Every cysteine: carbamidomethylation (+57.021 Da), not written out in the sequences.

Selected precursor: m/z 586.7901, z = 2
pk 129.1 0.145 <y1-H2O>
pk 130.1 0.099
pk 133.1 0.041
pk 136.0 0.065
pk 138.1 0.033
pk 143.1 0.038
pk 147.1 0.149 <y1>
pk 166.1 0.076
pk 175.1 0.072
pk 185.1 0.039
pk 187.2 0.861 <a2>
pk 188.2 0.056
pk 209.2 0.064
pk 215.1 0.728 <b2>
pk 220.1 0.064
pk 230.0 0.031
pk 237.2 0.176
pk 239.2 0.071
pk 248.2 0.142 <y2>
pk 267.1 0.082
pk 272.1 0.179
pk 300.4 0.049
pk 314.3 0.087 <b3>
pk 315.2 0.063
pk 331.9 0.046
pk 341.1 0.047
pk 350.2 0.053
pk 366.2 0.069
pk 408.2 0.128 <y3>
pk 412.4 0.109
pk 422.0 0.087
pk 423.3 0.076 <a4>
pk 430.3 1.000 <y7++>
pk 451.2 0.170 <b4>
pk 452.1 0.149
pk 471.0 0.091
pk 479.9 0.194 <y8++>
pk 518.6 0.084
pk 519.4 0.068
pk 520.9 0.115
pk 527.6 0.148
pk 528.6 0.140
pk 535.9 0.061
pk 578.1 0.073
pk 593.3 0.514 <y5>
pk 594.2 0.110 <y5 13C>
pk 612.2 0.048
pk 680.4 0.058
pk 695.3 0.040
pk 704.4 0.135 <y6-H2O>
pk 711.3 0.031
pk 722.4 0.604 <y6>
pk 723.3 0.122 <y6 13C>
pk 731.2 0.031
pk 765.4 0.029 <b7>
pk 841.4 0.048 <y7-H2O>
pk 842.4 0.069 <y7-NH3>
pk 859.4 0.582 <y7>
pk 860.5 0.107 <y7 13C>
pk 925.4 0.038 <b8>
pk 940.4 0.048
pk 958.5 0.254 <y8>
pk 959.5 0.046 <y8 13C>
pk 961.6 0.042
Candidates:
#1 TLVHEGQCTK (confidence 99%)
Precursor mass error: +0.1 ppm | Protein's organism: Mycolicibacterium smegmatis | Order taken from the database: T1-L2, G6-Q7

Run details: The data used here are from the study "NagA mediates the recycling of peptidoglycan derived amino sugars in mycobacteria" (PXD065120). The biological material was derived from Mycolicibacterium smegmatis. Conditions of this sample: material: whole cells; medium: Middlebrook 7H9; time: mid-exponential phase (OD600 0.8); genotype: wild type. The proteins underwent trypsin digestion. Source instrument: Orbitrap Fusion. The fragment scans are low resolution (about ±0.5 m/z).